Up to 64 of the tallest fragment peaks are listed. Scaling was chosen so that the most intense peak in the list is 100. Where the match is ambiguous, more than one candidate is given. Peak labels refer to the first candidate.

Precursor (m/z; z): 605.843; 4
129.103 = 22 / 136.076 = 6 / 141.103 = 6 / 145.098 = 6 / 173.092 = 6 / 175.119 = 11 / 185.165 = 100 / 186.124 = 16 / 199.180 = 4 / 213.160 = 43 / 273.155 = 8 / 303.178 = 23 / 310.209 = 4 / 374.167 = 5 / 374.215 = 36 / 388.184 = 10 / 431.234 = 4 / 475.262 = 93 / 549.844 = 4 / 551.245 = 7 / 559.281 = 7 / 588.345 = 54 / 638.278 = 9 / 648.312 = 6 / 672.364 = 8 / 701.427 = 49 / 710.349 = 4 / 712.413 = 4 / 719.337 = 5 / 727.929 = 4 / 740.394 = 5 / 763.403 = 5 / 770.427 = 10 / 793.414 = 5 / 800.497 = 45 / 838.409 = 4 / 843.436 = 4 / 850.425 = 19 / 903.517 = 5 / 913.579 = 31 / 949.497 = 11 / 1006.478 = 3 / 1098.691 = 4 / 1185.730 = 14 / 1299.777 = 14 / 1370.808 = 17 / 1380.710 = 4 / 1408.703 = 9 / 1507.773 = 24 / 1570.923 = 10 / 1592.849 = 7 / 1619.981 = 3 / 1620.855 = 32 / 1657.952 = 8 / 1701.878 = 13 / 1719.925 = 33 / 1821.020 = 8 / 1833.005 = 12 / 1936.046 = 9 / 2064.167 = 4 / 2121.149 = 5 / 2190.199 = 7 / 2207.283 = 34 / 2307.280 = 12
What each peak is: 175.12 -> y1; 303.18 -> y3; 374.22 -> y4; 475.26 -> y5; 588.35 -> y6; 701.43 -> y7; 800.50 -> y8; 913.58 -> y9; 1098.69 -> y10; 549.84 -> y10^2; 1185.73 -> y11; 1299.78 -> y12; 1370.81 -> y13; 1570.92 -> y15; 1657.95 -> y16; 1821.02 -> y17; 1936.05 -> y18; 2121.15 -> y20; 2307.28 -> y22; 213.16 -> b2; 763.40 -> b7; 850.43 -> b8; 949.50 -> b9; 1507.77 -> b14; 1620.86 -> b15; 1719.93 -> b16; 1833.01 -> b17; 2190.20 -> y21-H2O; 185.17 -> a2; 145.10 -> int(TA-CO); 173.09 -> int(TA); 186.12 -> int(GK); 273.16 -> int(SK[+57.0215]); 374.17 -> int(TANS); 388.18 -> int(SGKD); 136.08 -> immonium Y
Proposed sequence: IVSGKDYSVTANSK[+57.0215]LVIITAGAR
Confidence in the match: highly likely
PTMs: carbamidomethylation on K14
Calculated monoisotopic mass: 2419.3435 Da
Matched intensity: 79%
Stretches of unproven order: G4-K5, G21-A22

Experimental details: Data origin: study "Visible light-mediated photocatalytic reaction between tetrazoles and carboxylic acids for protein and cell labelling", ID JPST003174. Conditions of this sample: material: aldolase protein. Proteolytic enzyme: trypsin. Fragmentation: HCD.